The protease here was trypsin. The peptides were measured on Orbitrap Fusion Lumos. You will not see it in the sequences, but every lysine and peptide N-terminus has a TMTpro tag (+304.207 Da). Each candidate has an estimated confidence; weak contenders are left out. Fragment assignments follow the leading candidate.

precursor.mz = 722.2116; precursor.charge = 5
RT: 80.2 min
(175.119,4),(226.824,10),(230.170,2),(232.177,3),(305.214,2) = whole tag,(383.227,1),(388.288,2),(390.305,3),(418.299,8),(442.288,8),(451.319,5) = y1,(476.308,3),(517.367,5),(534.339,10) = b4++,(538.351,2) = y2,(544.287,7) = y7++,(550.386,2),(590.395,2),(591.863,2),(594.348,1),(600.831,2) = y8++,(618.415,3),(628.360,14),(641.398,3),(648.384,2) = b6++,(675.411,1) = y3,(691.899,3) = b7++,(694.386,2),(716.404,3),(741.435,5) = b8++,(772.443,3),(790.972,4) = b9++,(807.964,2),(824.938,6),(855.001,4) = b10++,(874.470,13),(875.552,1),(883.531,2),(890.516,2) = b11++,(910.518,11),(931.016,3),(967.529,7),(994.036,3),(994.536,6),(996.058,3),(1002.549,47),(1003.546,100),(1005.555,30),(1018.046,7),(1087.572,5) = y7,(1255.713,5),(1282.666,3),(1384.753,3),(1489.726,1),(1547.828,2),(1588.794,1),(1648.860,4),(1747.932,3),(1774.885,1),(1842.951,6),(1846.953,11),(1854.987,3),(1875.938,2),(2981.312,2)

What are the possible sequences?
TQTKPMSVVQAQVSILSIPEDAHSK
P(correct): 99%

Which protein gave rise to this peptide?
PilZ domain-containing protein (Bd0378, Q6MQT2), residues 21 to 45.